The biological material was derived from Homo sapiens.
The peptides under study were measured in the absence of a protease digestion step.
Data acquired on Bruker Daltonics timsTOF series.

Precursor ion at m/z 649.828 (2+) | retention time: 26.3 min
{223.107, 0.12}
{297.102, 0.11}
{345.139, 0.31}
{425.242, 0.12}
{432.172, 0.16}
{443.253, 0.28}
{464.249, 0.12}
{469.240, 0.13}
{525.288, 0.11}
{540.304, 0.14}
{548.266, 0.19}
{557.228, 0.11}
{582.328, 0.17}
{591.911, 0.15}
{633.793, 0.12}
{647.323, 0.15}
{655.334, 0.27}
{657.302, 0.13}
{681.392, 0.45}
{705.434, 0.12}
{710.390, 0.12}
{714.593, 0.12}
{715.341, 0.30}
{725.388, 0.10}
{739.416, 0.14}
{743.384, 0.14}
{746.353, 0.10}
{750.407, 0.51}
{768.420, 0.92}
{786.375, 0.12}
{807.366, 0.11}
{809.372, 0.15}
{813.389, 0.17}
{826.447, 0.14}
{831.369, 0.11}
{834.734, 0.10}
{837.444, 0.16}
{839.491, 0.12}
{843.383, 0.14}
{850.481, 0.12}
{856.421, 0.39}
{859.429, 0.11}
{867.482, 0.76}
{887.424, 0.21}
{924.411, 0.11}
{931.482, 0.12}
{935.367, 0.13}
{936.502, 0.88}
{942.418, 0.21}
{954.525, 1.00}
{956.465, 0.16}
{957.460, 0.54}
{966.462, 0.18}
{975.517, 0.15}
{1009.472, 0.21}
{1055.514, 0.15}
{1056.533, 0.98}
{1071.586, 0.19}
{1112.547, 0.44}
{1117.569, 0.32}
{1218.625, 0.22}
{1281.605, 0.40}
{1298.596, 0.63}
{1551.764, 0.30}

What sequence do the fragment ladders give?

The precursor is at m/z 649.828, its charge is 2+, and its neutral mass is 1297.641 Da.

The y series goes from the C-terminus, and its starting value is water plus a proton (19.018):
y2 345.139: +326.121 = a gap consistent with Y + Y
y3 432.172: +87.033 = S
y 856.421: +424.249 = an unresolved gap
Delta mass, final y ion to intact peptide (MH+): 442.23 = an unresolved gap

Starting from a proton (1.007), the b series reads from the N-terminus:
b 443.253: +442.246 = an unresolved gap
b 540.304: +97.051 = P
b 655.334: +115.030 = D
b 768.420: +113.086 = L/I
b 867.482: +99.062 = V
b 954.525: +87.043 = S
b 1117.569: +163.044 = Y
Delta (MH+ - H2O - last b): 163.07 = Y

Combined: [442.246 Da]PDLVSYY. These steps give only the mass of each gap. Mass does not tell L from I, so L stands for either.

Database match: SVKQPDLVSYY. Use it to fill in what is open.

442.246 = SVKQ (calculated 442.254)
Whole peptide: calculated 1297.655 Da, measured 1297.641.

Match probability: 0.99
Peak annotations: y2 = 345.139, y3 = 432.172, y7 = 856.421, y9 = 1112.547, b4 = 443.253, b5 = 540.304, b6 = 655.334, b7 = 768.420, b8 = 867.482, b9 = 954.525, b10 = 1117.569, y8-H2O = 966.462, y9-NH3²⁺ = 548.266, b4-H2O = 425.242, b7-H2O = 750.407, b9-H2O = 936.502, b9-NH3²⁺ = 469.240, a8 = 839.491